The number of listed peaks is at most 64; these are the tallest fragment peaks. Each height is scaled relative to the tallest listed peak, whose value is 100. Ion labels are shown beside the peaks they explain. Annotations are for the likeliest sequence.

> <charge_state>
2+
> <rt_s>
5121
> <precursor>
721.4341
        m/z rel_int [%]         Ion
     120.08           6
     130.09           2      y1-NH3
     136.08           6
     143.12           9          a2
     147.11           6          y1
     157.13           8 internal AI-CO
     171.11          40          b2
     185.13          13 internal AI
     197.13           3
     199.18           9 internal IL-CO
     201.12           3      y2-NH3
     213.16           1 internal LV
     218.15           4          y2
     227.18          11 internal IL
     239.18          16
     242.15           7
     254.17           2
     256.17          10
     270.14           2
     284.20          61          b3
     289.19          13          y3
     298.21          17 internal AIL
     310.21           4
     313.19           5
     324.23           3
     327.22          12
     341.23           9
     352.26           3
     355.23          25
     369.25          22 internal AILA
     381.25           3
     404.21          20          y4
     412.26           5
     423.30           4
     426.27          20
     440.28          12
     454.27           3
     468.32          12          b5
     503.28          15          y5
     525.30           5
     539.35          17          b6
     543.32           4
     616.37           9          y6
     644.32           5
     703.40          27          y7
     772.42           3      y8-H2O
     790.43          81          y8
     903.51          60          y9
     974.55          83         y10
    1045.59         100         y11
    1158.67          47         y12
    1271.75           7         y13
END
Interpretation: VAILAAISSLVDAAK
Est. probability: 99%
Precursor error: -1.1 ppm
Matched intensity: 80%
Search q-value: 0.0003

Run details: Proteolysis: trypsin.